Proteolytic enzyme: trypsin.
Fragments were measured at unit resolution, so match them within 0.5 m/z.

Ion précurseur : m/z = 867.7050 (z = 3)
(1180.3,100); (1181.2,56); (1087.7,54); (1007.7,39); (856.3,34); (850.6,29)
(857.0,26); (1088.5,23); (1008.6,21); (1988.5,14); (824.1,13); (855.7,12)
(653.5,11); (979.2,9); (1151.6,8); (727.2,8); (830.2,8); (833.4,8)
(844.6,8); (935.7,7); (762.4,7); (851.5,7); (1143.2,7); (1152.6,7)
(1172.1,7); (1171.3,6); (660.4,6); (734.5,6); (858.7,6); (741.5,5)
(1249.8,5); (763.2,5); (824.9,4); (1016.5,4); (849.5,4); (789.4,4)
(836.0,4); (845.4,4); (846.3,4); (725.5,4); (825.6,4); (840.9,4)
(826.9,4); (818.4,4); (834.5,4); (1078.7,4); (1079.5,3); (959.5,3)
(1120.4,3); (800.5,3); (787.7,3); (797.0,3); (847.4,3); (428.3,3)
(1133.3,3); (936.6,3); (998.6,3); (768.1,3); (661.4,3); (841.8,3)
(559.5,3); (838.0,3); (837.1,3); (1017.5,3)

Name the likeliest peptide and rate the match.
NQGQC(cam)GSC(cam)WAFSTTGGLEGQHYR
P(correct): 0.99

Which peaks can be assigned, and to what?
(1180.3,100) y21^2+; (1181.2,56) none; (1087.7,54) y19^2+; (1007.7,39) y18^2+; (856.3,34) none; (850.6,29) b16^2+
(857.0,26) none; (1088.5,23) none; (1008.6,21) none; (1988.5,14) none; (824.1,13) y22-H2O^3+ or y22-NH3^3+; (855.7,12) y15^2+
(653.5,11) y12^2+; (979.2,9) y17^2+; (1151.6,8) y20^2+; (727.2,8) y13^2+; (830.2,8) none; (833.4,8) none
(844.6,8) none; (935.7,7) y16^2+; (762.4,7) none; (851.5,7) none; (1143.2,7) none; (1152.6,7) none
(1172.1,7) none; (1171.3,6) none; (660.4,6) y5; (734.5,6) none; (858.7,6) none; (741.5,5) none
(1249.8,5) none; (763.2,5) none; (824.9,4) none; (1016.5,4) y9; (849.5,4) none; (789.4,4) y6
(836.0,4) none; (845.4,4) none; (846.3,4) none; (725.5,4) y19^3+; (825.6,4) none; (840.9,4) none
(826.9,4) none; (818.4,4) none; (834.5,4) none; (1078.7,4) none; (1079.5,3) none; (959.5,3) y8
(1120.4,3) none; (800.5,3) none; (787.7,3) none; (797.0,3) none; (847.4,3) none; (428.3,3) b4
(1133.3,3) none; (936.6,3) none; (998.6,3) none; (768.1,3) none; (661.4,3) y5 iso1; (841.8,3) none
(559.5,3) none; (838.0,3) none; (837.1,3) none; (1017.5,3) y9 iso1

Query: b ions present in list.
b4 and b16.